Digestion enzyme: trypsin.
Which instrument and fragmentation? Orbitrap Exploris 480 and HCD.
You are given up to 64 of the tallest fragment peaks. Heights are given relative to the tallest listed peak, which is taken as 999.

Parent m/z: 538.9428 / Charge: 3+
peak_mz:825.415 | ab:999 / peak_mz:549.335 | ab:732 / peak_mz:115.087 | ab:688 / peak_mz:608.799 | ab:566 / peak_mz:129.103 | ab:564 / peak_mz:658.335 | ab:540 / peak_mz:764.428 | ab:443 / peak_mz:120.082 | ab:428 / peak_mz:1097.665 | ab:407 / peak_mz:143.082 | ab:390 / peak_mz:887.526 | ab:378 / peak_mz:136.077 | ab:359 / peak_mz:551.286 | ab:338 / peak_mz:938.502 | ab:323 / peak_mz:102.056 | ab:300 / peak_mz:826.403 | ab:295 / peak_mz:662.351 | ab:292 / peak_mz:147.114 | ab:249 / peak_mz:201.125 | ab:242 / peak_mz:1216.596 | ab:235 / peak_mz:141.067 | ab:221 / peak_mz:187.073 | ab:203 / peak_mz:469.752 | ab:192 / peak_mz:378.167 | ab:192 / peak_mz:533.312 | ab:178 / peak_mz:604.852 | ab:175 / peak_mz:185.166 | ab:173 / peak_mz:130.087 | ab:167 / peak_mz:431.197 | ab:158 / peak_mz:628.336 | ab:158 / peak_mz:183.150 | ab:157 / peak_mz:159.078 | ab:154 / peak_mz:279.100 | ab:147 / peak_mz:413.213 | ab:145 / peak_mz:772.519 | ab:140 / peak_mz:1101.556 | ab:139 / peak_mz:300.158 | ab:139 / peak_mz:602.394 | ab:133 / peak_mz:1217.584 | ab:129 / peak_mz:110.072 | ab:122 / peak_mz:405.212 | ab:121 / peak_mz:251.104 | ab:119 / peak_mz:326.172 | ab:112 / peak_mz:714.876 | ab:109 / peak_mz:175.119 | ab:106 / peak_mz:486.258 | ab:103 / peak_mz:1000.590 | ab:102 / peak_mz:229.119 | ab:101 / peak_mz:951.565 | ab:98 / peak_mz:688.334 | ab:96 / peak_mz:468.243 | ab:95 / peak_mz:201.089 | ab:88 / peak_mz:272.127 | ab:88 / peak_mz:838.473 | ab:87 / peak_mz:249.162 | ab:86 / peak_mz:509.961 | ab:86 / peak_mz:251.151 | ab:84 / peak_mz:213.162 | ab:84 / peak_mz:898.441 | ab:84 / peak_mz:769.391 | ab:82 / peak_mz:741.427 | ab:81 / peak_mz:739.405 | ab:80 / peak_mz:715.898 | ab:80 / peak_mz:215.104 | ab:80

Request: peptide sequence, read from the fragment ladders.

For precursor m/z 538.9428 and charge 3+: neutral mass 1613.807 Da.

y-ion series, C-terminus onward, starting at 19.018 (water plus a proton):
y1 175.119: +156.101 = R
y3 405.212: +230.093 = a gap (could be E + T, or M + V, in either order)
y4 533.312: +128.100 = K
y5 662.351: +129.039 = E
y6 825.415: +163.064 = Y
y7 938.502: +113.087 = L/I
y8 1101.556: +163.054 = Y
y9 1216.596: +115.040 = D
Step from the final y ion to the whole peptide (MH+): 398.22 = residues not identified by this step

The b ions, taken from the N-terminus, build up from a proton (1.007):
b(n) 187.073: +186.066 = a gap (could be W, or A + D, or E + G, in either order)
b(n) 300.158: +113.085 = L/I

Given the precursor mass, the b ion at 300.158 and the y ion at 1216.596 break bonds that are 99.07 apart: V

These steps get as far as [186.066 Da]LVDYLYEK[230.093 Da]R, leaving the gaps open. L stands for leucine or isoleucine, which have the same mass.

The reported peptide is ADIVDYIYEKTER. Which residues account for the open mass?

186.066 = AD (calculated 186.064)
230.093 = TE (calculated 230.090)
The peptide's calculated mass is 1613.794 Da.

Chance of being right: 0.99
Annotated peaks: imm(E) = 102.06; imm(Y) = 136.08; a2 = 159.08; y1 = 175.12; b2 = 187.07; b3 = 300.16; VDY internal = 378.17; y3 = 405.21; y6 2+ = 413.21; y7 2+ = 469.75; y4 = 533.31; y8 2+ = 551.29; y9 2+ = 608.80; y10 2+ = 658.34; y5 = 662.35; y11 2+ = 714.88; y6 = 825.42; y7 = 938.50; y8 = 1101.56; y9 = 1216.60
Apparently also in the isolation window: AAEVKEPGFEPLDAVKDVIK, charge 4, m/z 539.55; its peaks: b2 = 143.08; y1 = 147.11; b3 = 272.13; y5 = 602.39; b6 = 628.34; y8 = 887.53; y10 = 1097.67